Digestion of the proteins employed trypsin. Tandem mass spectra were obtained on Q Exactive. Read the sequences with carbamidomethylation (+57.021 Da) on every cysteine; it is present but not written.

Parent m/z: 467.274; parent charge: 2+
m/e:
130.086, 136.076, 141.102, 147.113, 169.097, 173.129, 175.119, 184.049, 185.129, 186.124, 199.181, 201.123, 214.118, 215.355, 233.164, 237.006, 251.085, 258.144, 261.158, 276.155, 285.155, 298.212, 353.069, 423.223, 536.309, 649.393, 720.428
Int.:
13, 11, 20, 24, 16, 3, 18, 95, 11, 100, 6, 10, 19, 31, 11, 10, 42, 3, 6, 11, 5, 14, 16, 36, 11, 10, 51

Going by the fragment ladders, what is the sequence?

The precursor is at m/z 467.274, its charge is 2+, and its neutral mass is 932.533 Da.

Start at 19.018 (water plus a proton) and follow the y series from the C-terminus:
y1 147.113: +128.095 = K
y2 276.155: +129.042 = E
y3 423.223: +147.068 = F
y4 536.309: +113.086 = L/I
y5 649.393: +113.084 = L/I
y6 720.428: +71.035 = A
MH+ minus the last y ion: 213.11 = a gap that may be G + R, or N + V (this step gives no order)

Here is the b series, read from the N-terminus and starting from a proton (1.007):
b2 214.118: +213.111 = a gap that may be G + R, or N + V (this step gives no order)
b3 285.155: +71.037 = A

So far the sequence reads {213.111}ALLFEK, with masses in place of the unread parts. Each L may be isoleucine.

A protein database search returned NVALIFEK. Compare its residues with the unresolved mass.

NV accounts for the 213.111 gap (calc. 213.111).
Calculated mass 932.533 Da; observed 932.533 Da.

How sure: almost certain, 99%
Ion assignments:
186.124  a2
720.428  y6
423.223  y3
147.113  y1
214.118  b2
298.212  internal ALI
130.086  y1-NH3
276.155  y2
185.129  internal AL
233.164  internal IF-CO
536.309  y4
649.393  y5
261.158  internal IF
285.155  b3
258.144  y2-H2O